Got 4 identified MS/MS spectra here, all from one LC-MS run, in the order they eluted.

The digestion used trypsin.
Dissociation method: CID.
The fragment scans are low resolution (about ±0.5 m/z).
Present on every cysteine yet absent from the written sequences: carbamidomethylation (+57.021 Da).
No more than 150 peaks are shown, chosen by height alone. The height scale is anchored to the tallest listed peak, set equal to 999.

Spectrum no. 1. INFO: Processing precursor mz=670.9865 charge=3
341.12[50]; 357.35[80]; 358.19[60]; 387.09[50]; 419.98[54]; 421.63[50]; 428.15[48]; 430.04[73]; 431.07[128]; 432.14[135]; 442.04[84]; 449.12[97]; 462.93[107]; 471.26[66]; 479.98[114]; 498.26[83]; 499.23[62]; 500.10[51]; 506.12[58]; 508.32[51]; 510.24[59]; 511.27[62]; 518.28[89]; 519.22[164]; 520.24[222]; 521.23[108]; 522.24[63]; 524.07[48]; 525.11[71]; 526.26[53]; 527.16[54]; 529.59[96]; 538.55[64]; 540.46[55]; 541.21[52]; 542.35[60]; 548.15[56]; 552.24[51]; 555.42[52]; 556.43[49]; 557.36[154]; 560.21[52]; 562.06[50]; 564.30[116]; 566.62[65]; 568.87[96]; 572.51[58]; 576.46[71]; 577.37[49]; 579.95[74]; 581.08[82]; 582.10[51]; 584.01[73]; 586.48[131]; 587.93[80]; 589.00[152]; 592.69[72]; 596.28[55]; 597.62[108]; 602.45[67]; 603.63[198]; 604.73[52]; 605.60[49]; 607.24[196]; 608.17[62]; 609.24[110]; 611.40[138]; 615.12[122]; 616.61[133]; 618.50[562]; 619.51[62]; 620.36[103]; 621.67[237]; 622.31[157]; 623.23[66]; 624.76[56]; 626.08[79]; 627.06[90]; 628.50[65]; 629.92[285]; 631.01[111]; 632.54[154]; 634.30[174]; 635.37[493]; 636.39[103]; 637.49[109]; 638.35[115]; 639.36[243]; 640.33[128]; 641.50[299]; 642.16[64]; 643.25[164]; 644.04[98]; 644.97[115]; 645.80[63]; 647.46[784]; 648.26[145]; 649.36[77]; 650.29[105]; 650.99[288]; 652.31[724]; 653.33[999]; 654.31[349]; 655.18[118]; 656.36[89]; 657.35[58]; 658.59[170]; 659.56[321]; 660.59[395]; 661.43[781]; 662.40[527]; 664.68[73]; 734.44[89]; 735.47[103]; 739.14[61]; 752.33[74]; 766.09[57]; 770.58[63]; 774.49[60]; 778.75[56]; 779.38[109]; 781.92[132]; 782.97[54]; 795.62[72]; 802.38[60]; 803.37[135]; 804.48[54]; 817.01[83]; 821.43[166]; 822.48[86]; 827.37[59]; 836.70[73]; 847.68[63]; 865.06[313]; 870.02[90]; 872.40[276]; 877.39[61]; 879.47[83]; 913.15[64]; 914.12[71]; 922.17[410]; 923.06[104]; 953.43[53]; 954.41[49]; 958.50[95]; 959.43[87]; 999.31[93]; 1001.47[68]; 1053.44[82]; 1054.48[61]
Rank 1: APNGDNTVANVHSGIDSTNK, almost certain, 99%
Chemical formula: C81H131N27O33
Annotation: y19+++ 647.46; b7-H2O+ 652.31; y18++ 922.17; y17++ 865.06; b13++ 639.36; y8+ 821.43; b16++ 781.92; y11++ 586.48; y5+ 564.30; y4+ 449.12; y10++ 529.59; y9+ 958.50; y7+ 734.44; y8+ 13C 822.48; b11+ 1053.44; b11+ 13C 1054.48

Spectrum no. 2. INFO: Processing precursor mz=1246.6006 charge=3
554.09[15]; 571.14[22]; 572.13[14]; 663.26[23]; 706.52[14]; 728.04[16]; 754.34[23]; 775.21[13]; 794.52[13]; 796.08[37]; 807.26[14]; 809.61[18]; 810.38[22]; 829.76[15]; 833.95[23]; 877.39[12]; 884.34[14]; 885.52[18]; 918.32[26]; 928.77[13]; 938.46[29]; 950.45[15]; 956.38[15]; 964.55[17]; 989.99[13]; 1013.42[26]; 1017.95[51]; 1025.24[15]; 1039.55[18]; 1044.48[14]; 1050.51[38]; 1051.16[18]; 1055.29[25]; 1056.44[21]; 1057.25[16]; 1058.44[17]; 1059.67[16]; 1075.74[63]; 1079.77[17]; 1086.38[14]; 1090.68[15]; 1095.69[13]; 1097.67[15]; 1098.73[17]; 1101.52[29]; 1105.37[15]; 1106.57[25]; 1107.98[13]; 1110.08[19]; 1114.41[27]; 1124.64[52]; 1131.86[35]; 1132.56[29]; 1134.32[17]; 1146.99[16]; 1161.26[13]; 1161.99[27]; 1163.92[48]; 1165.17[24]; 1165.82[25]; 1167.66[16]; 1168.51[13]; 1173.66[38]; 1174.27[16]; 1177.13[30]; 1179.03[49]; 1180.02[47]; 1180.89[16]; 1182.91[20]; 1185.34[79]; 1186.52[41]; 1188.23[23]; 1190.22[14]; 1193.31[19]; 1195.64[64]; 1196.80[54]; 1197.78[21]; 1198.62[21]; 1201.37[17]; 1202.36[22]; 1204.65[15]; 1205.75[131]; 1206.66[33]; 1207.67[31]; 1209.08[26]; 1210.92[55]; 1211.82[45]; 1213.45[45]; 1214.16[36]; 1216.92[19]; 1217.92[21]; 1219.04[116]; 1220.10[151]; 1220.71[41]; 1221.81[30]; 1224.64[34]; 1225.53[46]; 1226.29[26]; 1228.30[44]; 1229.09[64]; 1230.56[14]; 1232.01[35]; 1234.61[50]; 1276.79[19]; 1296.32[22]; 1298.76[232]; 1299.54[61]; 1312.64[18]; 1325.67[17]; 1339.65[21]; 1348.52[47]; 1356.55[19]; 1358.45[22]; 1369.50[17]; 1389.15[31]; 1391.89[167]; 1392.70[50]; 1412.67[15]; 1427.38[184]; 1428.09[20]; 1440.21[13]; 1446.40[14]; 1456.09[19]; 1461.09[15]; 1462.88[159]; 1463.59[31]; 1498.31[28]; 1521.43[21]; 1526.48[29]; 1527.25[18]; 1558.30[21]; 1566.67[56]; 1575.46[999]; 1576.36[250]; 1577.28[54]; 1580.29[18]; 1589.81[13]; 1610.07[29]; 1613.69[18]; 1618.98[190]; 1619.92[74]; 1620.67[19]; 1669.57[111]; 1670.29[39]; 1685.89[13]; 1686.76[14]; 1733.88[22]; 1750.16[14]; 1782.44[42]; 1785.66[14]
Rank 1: IASETSPGAAASVGLYIDCGSIYETPASSGASHLLER, almost certain, 99%
Chemical formula: C160H253N43O58S
Annotation: y31++ 1575.46; y24++ 1298.76; y32++ 1618.98; y27++ 1427.38; y26++ 1391.89; y28++ 1462.88; y33++ 1669.57; y20++ 1075.74; y19++ 1017.95; b36++ 1782.44; y12+ 1224.64; y29++ 1498.31; y6+ 754.34; y34++ 1733.88

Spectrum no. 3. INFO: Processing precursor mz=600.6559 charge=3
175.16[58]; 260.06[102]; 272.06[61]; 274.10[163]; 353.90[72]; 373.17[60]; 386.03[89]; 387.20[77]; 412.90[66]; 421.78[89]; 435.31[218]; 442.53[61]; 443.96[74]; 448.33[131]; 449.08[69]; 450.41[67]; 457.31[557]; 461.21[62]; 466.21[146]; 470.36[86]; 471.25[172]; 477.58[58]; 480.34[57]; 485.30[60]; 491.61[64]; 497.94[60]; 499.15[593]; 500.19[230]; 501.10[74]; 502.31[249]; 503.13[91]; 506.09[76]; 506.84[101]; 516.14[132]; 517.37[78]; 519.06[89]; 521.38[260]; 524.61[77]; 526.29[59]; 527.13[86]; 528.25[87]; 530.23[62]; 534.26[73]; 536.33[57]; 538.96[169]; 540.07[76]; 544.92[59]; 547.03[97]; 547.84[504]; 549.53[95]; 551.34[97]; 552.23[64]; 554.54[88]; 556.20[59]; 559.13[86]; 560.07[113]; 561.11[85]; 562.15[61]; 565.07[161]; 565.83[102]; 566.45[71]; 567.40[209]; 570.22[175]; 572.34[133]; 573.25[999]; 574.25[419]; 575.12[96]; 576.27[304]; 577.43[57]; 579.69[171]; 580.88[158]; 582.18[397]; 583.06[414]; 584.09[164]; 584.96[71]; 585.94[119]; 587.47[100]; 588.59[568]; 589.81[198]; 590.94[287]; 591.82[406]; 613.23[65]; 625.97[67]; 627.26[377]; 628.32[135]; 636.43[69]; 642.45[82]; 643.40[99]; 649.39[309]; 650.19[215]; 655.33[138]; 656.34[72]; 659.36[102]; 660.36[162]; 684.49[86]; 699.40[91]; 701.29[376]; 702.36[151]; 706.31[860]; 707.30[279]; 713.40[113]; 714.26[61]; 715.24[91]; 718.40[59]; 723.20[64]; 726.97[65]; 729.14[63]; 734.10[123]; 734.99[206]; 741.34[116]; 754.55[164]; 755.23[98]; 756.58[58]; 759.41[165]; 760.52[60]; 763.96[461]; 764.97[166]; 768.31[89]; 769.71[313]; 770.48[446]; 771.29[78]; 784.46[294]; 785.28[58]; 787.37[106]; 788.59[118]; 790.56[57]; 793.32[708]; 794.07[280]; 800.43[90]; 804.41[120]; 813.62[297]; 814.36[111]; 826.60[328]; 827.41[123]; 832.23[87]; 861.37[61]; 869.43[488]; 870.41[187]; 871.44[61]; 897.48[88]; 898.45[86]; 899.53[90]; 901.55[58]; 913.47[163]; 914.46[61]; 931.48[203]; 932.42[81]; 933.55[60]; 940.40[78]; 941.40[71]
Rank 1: TLTSLSGVTAYGFDLVR, almost certain, 99%
Chemical formula: C81H130N20O26
Annotation: y6+ 706.31; y15++ 793.32; b10-H2O++ 457.31; b11++ 547.84; y7+ 869.43; b15++ 763.96; y5+ 649.39; b12++ 576.27; b16++ 813.62; y9++ 521.38; y4+ 502.31; b10+ 931.48; y7+ 13C 870.41; b8+ 759.41; y2+ 274.10; b7+ 660.36; b10++ 466.21; b5+ 516.14; y4+ 13C 503.13; y13++ 699.40; b10+ 13C 932.42; y8+ 940.40; b8+ 13C 760.52; y1+ 175.16

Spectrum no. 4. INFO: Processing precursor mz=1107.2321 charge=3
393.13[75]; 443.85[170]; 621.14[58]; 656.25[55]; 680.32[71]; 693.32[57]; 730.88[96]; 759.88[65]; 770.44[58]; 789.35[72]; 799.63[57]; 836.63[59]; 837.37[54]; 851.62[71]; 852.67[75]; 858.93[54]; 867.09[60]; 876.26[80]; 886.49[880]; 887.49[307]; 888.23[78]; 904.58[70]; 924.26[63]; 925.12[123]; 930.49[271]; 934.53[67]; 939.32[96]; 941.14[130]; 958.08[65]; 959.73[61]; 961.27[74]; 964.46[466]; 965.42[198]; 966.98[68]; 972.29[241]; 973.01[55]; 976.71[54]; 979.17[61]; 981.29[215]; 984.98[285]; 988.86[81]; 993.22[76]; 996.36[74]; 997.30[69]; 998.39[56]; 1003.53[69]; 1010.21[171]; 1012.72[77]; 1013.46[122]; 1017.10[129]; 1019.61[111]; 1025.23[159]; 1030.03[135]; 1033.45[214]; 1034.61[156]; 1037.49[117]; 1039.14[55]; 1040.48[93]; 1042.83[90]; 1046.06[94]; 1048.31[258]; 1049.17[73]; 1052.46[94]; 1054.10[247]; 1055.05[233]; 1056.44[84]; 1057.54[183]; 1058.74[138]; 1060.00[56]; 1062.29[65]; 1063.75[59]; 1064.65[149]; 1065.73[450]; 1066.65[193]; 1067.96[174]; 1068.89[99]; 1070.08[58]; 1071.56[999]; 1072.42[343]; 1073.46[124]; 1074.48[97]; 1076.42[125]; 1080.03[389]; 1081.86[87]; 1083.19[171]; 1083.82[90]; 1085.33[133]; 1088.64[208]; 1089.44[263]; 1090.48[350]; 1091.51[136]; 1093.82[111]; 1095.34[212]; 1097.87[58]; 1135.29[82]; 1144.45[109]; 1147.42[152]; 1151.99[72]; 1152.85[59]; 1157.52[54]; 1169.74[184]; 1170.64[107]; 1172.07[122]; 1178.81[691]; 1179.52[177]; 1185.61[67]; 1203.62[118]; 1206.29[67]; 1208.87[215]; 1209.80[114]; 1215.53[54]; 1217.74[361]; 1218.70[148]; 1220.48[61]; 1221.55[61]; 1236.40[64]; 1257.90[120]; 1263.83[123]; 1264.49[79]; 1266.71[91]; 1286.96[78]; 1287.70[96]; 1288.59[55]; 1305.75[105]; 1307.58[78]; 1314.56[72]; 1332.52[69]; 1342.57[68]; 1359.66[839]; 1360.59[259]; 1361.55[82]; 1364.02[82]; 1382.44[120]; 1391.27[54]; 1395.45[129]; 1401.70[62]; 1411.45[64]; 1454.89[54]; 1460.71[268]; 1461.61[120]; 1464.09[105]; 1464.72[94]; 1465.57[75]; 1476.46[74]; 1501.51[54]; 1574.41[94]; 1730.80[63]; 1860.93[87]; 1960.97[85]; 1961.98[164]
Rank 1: VEHVDISALPLLNTDLETPDGGFPPAVEAFR, highly likely, 90%
Chemical formula: C150H231N37O48
Annotation: y8+ 886.49; y13+ 1359.66; y22++ 1178.81; b9+ 964.46; b23++ 1217.74; y10+ 1090.48; y8+ 13C 887.49; b17++ 930.49; y14+ 1460.71; y13+ 13C 1360.59; b18++ 981.29; y9+ 1033.45; b9+ 13C 965.42; y22-H2O++ 1169.74; y8++ 443.85; y9+ 13C 1034.61; y11+ 1147.42; y20-H2O++ 1064.65; y10+ 13C 1091.51; b19++ 1030.03; y19++ 1017.10; y14+ 13C 1461.61; b28++ 1464.09; b12+ 1287.70; y14++ 730.88; b18+ 1960.97; y3+ 393.13; y7+ 789.35; y13++ 680.32; y13-NH3+ 1342.57; b16+ 1730.80; b13+ 1401.70; b6+ 693.32; b12+ 13C 1288.59